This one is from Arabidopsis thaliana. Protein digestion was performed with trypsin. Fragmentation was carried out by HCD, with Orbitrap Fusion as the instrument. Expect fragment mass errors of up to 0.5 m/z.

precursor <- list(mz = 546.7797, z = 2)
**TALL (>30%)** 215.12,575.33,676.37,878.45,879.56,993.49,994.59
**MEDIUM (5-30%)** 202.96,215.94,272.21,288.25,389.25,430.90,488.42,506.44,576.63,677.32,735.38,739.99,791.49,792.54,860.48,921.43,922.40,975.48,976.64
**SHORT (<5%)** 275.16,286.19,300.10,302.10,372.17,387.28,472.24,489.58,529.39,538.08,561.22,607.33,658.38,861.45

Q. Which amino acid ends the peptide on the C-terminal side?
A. It is arginine (R).

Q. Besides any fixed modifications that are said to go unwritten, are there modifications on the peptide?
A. No modifications to list.

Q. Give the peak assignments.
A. 215.12 -> b2; 288.25 -> y2; 302.10 -> b3; 372.17 -> y3-NH3; 387.28 -> y7-H2O^2; 389.25 -> y3; 430.90 -> y8-H2O^2; 488.42 -> y4; 489.58 -> y4 13C; 575.33 -> y5; 658.38 -> y6-H2O; 676.37 -> y6; 677.32 -> y6 13C; 791.49 -> y7; 792.54 -> y7 13C; 860.48 -> y8-H2O; 878.45 -> y8; 879.56 -> y8 13C; 975.48 -> y9-H2O; 993.49 -> y9; 994.59 -> y9 13C

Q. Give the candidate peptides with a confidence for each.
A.
* VDSDTSVTIR | confident, 99%

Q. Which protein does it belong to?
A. Glycine--tRNA ligase, mitochondrial 1 (At1g29880, O23627), residues 674 to 683; the same sequence is also encoded elsewhere (other genes: 3).

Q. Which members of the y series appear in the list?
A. y2, y3, y4, y5, y6, y7, y8 and y9.